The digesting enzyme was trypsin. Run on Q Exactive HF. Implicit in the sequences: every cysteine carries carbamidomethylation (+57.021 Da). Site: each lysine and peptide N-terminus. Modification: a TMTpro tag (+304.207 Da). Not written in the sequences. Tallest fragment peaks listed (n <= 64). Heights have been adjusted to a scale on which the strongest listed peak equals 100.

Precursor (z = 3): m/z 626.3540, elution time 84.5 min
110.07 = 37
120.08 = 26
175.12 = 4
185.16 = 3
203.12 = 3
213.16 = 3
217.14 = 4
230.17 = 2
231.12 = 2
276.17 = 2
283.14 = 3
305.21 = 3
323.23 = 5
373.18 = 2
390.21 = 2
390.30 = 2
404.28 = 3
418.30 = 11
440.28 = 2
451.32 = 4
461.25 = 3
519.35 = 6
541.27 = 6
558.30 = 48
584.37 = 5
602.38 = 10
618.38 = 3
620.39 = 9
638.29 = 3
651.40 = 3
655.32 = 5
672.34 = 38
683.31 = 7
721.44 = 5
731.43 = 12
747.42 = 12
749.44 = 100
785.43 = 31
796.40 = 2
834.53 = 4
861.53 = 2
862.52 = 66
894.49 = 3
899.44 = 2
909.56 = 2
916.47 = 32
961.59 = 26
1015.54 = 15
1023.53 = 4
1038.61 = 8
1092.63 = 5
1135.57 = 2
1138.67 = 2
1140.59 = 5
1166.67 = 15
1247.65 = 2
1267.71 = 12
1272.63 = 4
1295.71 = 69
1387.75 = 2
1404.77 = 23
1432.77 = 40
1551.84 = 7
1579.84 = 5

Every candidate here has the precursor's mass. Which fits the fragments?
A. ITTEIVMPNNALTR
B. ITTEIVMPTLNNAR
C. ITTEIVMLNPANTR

C fits best. b and y ions matched: 12 for A, 11 for B and 16 for C.

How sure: 0.99
Marked peaks:
- b4, 749.44
- b5, 862.52
- y5, 558.30
- y6, 672.34
- y8, 916.47
- y7, 785.43
- b6, 961.59
- y9, 1015.54
- b4-H2O, 731.43
- b1, 418.30
- b3-H2O, 602.38
- b3, 620.39
- y5-NH3, 541.27
- b2, 519.35
- a4, 721.44
- b7, 1092.63
- y6-NH3, 655.32
- a5, 834.53
- y1, 175.12
- internal IV-CO, 185.16
- intact tag, 305.21
- y4, 461.25
- internal NPA, 283.14
- internal VM-CO, 203.12
- internal IV, 213.16
- y8-NH3, 899.44
- y3, 390.21
- y3-NH3, 373.18
- a1, 390.30
- y2, 276.17
- internal VM, 231.12